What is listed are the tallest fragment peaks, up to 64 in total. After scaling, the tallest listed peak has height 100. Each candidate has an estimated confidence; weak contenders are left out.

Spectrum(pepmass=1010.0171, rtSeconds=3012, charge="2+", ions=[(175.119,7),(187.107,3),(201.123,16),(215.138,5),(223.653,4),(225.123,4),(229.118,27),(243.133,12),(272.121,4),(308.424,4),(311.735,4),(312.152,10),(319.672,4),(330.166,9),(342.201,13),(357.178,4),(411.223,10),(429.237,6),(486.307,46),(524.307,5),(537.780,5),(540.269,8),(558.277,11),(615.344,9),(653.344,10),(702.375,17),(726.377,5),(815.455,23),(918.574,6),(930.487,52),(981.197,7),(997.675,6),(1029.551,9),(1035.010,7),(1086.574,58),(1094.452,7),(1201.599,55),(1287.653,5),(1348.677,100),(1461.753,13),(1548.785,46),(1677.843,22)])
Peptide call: VEIESLFDGVDLSEPLTR (high)
Precursor mass error: -0.6 ppm
Share of listed intensity explained: 86%
Backbone bonds with an ion: 14 of 17
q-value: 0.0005
Measured neutral mass: 2018.020 Da
Peaks accounted for: 1348.677 y12+; 1086.574 y10+; 1201.599 y11+; 930.487 y8+; 486.307 y4+; 1548.785 y14+; 229.118 b2+; 815.455 y7+; 1677.843 y15+; 702.375 y6+; 201.123 a2+; 342.201 b3+; 1461.753 y13+; 243.133 EI internal; 558.277 b5+; 653.344 b6-H2O+; 312.152 IES-H2O internal; 330.166 IES internal; 1029.551 y9+; 615.344 y5+; 540.269 b5-H2O+; 175.119 y1+; 215.138 LT internal; 225.123 EI-H2O internal; 272.121 DGV internal

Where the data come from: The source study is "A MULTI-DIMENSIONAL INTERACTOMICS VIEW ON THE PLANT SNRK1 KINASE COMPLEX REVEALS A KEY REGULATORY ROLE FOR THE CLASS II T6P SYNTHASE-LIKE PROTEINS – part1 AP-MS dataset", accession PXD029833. The origin of the sample is Arabidopsis thaliana. Cleaved with trypsin.